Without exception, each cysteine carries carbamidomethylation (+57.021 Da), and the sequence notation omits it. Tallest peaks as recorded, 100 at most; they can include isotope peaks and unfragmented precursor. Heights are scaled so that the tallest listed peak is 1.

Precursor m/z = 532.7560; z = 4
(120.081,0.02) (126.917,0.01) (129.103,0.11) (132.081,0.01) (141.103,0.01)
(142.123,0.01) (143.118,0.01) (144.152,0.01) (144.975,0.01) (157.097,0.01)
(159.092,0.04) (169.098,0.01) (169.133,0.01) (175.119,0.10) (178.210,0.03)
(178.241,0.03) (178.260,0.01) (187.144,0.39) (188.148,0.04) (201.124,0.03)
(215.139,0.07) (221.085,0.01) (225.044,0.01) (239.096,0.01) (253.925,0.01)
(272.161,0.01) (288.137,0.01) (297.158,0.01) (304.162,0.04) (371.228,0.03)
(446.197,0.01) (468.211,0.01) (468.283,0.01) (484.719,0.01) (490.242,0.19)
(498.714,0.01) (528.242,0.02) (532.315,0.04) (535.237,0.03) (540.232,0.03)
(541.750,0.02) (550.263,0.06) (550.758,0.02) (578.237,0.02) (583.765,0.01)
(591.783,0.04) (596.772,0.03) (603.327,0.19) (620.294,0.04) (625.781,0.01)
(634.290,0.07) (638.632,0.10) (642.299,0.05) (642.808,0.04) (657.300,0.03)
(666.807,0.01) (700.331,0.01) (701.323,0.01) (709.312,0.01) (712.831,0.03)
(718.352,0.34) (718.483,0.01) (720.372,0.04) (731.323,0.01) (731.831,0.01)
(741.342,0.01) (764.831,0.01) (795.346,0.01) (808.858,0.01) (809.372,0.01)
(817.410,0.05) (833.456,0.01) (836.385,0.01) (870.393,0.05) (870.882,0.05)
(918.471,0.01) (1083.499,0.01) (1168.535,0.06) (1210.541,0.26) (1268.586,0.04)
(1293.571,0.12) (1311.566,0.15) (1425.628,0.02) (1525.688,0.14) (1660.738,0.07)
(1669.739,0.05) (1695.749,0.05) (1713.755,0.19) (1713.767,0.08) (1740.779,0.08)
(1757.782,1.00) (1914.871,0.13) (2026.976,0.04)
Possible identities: {"TLGVPAQETFQTVDLWER and a calcium ion in place of two protons (+37.947 Da), position not fixed by the fragments": "90%"}
Observed mass: 2126.995 Da
Annotation: [(175.119, "y1"), (304.162, "y2"), (490.242, "y3"), (603.327, "y4"), (718.352, "y5"), (817.410, "y6"), (918.471, "y7"), (731.323, "y11 2+"), (795.346, "y12 2+"), (1660.738, "y13"), (1757.782, "y14"), (2026.976, "y17"), (215.139, "b2"), (272.161, "b3"), (371.228, "b4"), (468.283, "b5"), (1210.541, "b11"), (1525.688, "b14"), (701.323, "y5-NH3"), (1740.779, "y14-NH3"), (870.393, "y14-H2O 2+"), (870.882, "y14-NH3 2+"), (1293.571, "b12-H2O"), (187.144, "a2"), (129.103, "int(GV-CO)"), (141.103, "int(PA-CO)"), (157.097, "int(GV)"), (169.098, "int(PA)"), (201.124, "int(TV)"), (297.158, "int(PAQ)"), (120.081, "imm F"), (159.092, "imm W"), (188.148, "a2 isotope"), (731.831, "y11 2+ isotope")]

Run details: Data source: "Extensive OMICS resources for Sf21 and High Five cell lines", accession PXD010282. Species listed for the study: Spodoptera frugiperda and Trichoplusia ni. Conditions of this sample: strain: High Five; material: cells; extract: tryptic peptides, high pH reversed-phase prefractionated; method: MaxQuant Andromeda peak list, HCD FTMS. The digesting enzyme was trypsin. Note that fragments of known charge are reported as if singly charged.